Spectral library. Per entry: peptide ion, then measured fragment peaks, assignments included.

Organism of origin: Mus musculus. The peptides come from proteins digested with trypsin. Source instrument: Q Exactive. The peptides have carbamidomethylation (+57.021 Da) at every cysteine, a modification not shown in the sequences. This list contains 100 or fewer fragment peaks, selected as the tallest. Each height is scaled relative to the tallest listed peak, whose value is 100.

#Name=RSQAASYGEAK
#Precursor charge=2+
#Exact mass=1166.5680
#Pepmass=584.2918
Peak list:
(101.1074, 2%) imm. K
(102.0553, 6%) imm. E
(114.0222, 1%)
(129.1020, 19%) y1-H2O
(130.0861, 13%) y1-NH3
(131.0482, 4%)
(136.0754, 8%) imm. Y
(147.1013, 1%)
(147.1125, 16%) y1
(175.1187, 1%)
(187.0710, 4%) internal GE
(200.1387, 4%) y2-H2O
(201.1226, 2%) y2-NH3
(218.1494, 22%) y2
(227.0359, 3%)
(258.1071, 1%) internal GEA
(284.1592, 1%)
(301.1537, 1%) b6++
(329.1819, 3%) y3-H2O
(347.1907, 1%) y3
(358.9090, 2%)
(373.6812, 1%) b7-H2O++
(404.2129, 3%) y4
(411.1985, 2%) b8++
(415.2387, 1%) a4
(439.2270, 1%)
(443.2339, 2%) b4
(463.7174, 1%)
(478.7235, 2%)
(486.2778, 2%) a5
(488.2326, 1%)
(497.2446, 2%) b5-NH3
(514.2708, 5%) b5
(566.2724, 1%)
(567.2764, 3%) y5
(573.3051, 2%) a6
(601.3027, 12%) b6
(654.3095, 2%) y6
(736.3730, 9%) a7
(737.3646, 1%)
(764.3665, 10%) b7
(793.3960, 4%) a8
(804.3635, 3%) b8-NH3
(805.3847, 1%)
(821.3877, 26%) b8
(838.4106, 1%)
(839.4027, 1%)
(905.4086, 6%)
(906.4229, 2%) y9-H2O
(922.2596, 2%)
(922.4351, 36%) a9
(932.4099, 4%)
(934.4042, 2%)
(950.4297, 72%) b9
(974.4543, 5%)
(993.4721, 12%) a10
(1004.4396, 2%) b10-NH3
(1011.4746, 1%) y10
(1021.4680, 12%) b10
(1038.4907, 2%)
(1039.4786, 5%)
(1149.5436, 13%)
(1167.5718, 100%) precursor
Chance of being right: 0.99

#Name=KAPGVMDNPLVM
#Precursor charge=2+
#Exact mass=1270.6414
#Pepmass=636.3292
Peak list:
(101.0712, 2%)
(102.0548, 3%)
(104.0529, 5%) imm. M
(110.0714, 3%)
(115.0866, 5%)
(120.0806, 8%)
(129.1019, 17%)
(133.0312, 2%)
(136.0753, 5%)
(147.1124, 2%)
(150.0578, 7%) y1
(155.0814, 2%) internal PG
(159.0910, 1%)
(175.1185, 3%)
(183.1484, 5%) internal PL-CO
(185.1641, 1%)
(187.0708, 2%)
(200.1388, 3%) b2
(201.0859, 1%)
(201.1230, 1%)
(211.1433, 4%) internal PL
(221.1037, 1%)
(226.1540, 2%)
(230.0764, 2%) internal DN
(247.0748, 1%) internal MD
(249.1259, 10%) y2
(254.1483, 5%) internal PGV
(265.1176, 1%)
(297.1899, 1%) b3
(310.2108, 1%) internal PLV
(325.1849, 2%) internal NPL
(336.1282, 2%)
(361.1161, 2%) internal MDN
(385.1896, 2%) internal PGVM
(405.1499, 1%)
(436.2540, 1%) b5-NH3
(453.2809, 5%) b5
(456.2257, 1%)
(476.2288, 1%)
(494.2324, 1%)
(500.2147, 9%) internal PGVMD
(504.2167, 4%)
(530.3066, 3%)
(541.2976, 2%)
(569.2357, 1%)
(584.3183, 3%) b6
(593.2682, 4%)
(596.2462, 1%)
(597.2283, 4%)
(598.2427, 1%)
(614.2585, 13%) internal PGVMDN
(645.3261, 5%)
(681.3416, 2%) b7-H2O
(685.2911, 5%)
(694.2941, 1%)
(697.3278, 2%)
(699.3480, 7%) b7
(711.3098, 3%)
(722.3077, 6%)
(728.3370, 1%)
(753.3653, 1%)
(758.4146, 6%)
(767.4077, 1%)
(768.3806, 2%)
(769.3726, 1%)
(770.3690, 2%)
(778.3588, 2%)
(785.3928, 2%) a8
(795.3705, 3%)
(796.3658, 14%) b8-NH3
(807.3715, 3%)
(811.3735, 1%)
(813.3886, 100%) b8
(814.5464, 1%)
(824.3951, 5%)
(864.4202, 1%)
(867.4335, 2%)
(869.4398, 3%)
(881.4468, 7%)
(886.4714, 2%)
(893.4209, 3%) b9-NH3
(895.4341, 3%)
(910.4435, 9%) b9
(923.4474, 1%)
(978.5102, 5%)
(995.5271, 8%) a10
(1006.5111, 3%)
(1008.4908, 2%)
(1015.5175, 1%)
(1023.5267, 15%) b10
(1072.5319, 2%)
(1073.5219, 2%)
Chance of being right: 0.99

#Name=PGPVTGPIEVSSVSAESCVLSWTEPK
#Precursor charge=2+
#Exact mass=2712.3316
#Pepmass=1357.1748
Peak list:
(115.0868, 2%)
(126.0544, 2%)
(127.0866, 2%) a2
(129.1018, 5%) y1-H2O
(138.0548, 6%)
(141.7942, 2%)
(147.1125, 4%) y1
(155.0807, 13%) b2
(159.0910, 4%) imm. W
(169.1327, 16%) internal PV-CO
(175.1183, 2%)
(183.1479, 3%)
(197.1278, 5%) internal PV
(204.0850, 4%)
(221.0905, 3%)
(226.1538, 7%) y2-H2O
(244.1647, 39%) y2
(252.1332, 6%) b3
(274.0894, 2%)
(280.1634, 4%)
(296.1976, 2%)
(313.1469, 2%)
(318.1424, 4%)
(323.2065, 27%) a4
(337.1860, 4%)
(341.2176, 2%)
(349.1801, 2%)
(351.2010, 23%) b4
(355.1953, 16%) y3-H2O
(366.1360, 2%)
(369.2116, 4%) internal TGPI
(373.2079, 4%) y3
(375.1620, 3%) internal SWT
(380.2247, 2%)
(389.2155, 4%)
(434.2395, 10%) b5-H2O
(452.2460, 12%) b5
(460.2177, 3%) internal SCVL
(466.2244, 2%)
(468.0666, 2%)
(474.2573, 14%) y4
(486.1984, 2%)
(491.2562, 9%) b6-H2O
(496.2685, 2%)
(498.2507, 2%)
(509.2696, 10%) b6
(660.3358, 15%) y5
(665.9480, 2%)
(681.9783, 3%)
(691.4084, 4%) a8
(694.3793, 4%)
(701.3988, 3%) b8-H2O
(719.4069, 14%) b8
(729.3345, 4%)
(747.3637, 26%) y6
(793.4335, 3%)
(816.3444, 3%)
(830.4274, 3%) b9-H2O
(848.4473, 20%) b9
(860.4454, 8%) y7
(947.5077, 17%) b10
(959.5159, 4%) y8
(1016.5304, 3%) b11-H2O
(1034.5419, 4%) b11
(1116.3727, 3%)
(1119.5344, 4%) y9
(1121.5518, 3%)
(1166.5383, 3%)
(1176.6266, 3%)
(1202.6355, 4%) b13-H2O
(1206.5763, 8%) y10
(1220.6393, 4%) b13
(1280.6210, 6%)
(1336.6115, 3%)
(1406.6704, 4%) y12
(1407.6609, 4%)
(1493.6884, 13%) y13
(1494.6735, 8%)
(1593.7183, 4%)
(1679.7599, 5%)
(1766.7947, 9%) y16
(1767.7760, 9%)
(1864.8545, 5%)
(2205.0208, 4%)
(2667.9983, 4%)
(2695.2891, 12%)
(2713.3203, 100%) precursor
Chance of being right: 0.99

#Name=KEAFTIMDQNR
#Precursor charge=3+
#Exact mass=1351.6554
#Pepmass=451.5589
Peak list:
(101.0710, 3%) imm. Q
(104.0529, 25%) imm. M
(110.0711, 5%)
(112.0868, 2%) imm. R-NH3
(116.0703, 2%)
(120.0806, 11%) imm. F
(129.1018, 10%)
(130.0859, 3%)
(133.0605, 3%)
(136.0752, 6%)
(147.1123, 6%)
(158.0918, 6%) y1-NH3
(167.1174, 7%)
(169.1329, 2%)
(175.1183, 21%) y1
(185.1277, 6%)
(187.1434, 4%) internal TI-CO
(197.1642, 2%)
(215.1381, 3%) internal TI
(217.1354, 2%)
(219.1121, 2%) internal AF
(226.0812, 2%)
(227.0650, 2%)
(231.1484, 2%)
(240.1331, 4%) b2-H2O
(241.1170, 2%) b2-NH3
(244.0911, 3%) internal DQ
(246.1258, 4%)
(247.0736, 3%) internal MD
(255.1066, 3%)
(258.1435, 7%) b2
(272.1336, 7%) y2-NH3
(274.1203, 1%)
(283.2363, 2%)
(288.6594, 3%)
(289.1609, 8%) y2
(302.1501, 2%) internal AFT-H2O
(311.1695, 5%) b3-H2O
(320.1591, 5%) internal AFT
(322.6909, 2%)
(329.1811, 6%) b3
(331.1962, 2%)
(341.1810, 4%)
(345.2232, 4%)
(359.1926, 5%)
(366.1393, 2%)
(371.2281, 2%)
(375.1323, 2%) internal MDQ
(382.1809, 3%)
(383.1649, 3%)
(395.1914, 2%)
(399.2078, 4%) y3-H2O
(400.1917, 11%) y3-NH3
(412.2172, 8%)
(415.2322, 2%)
(417.2186, 50%) y3
(430.2271, 3%)
(431.1938, 2%)
(433.2464, 3%)
(437.1501, 2%)
(441.7392, 4%)
(448.2545, 3%) a4
(449.1973, 3%)
(453.2717, 2%)
(458.2375, 3%) b4-H2O
(459.2899, 3%)
(461.2152, 2%)
(474.2654, 7%)
(476.2484, 9%) b4
(498.1969, 2%)
(515.2218, 5%) y4-NH3
(515.2515, 3%)
(525.3007, 2%)
(531.2910, 7%)
(532.2448, 79%) y4
(541.2736, 2%)
(542.2581, 3%)
(549.3006, 6%) a5
(551.3337, 1%)
(559.2851, 38%) b5-H2O
(577.2960, 24%) b5
(587.3479, 7%)
(607.2314, 2%)
(627.3556, 3%)
(628.3453, 3%)
(644.3734, 2%)
(645.2676, 3%)
(646.2589, 6%) y5-NH3
(646.3589, 2%)
(662.3821, 5%) a6
(663.2850, 100%) y5
(665.2628, 3%)
(672.3694, 10%) b6-H2O
(677.3516, 2%)
(690.3799, 14%) b6
(715.4012, 2%)
(735.3246, 3%)
(776.3678, 8%) y6
(832.3732, 2%)
(1103.6700, 3%)
Chance of being right: 0.99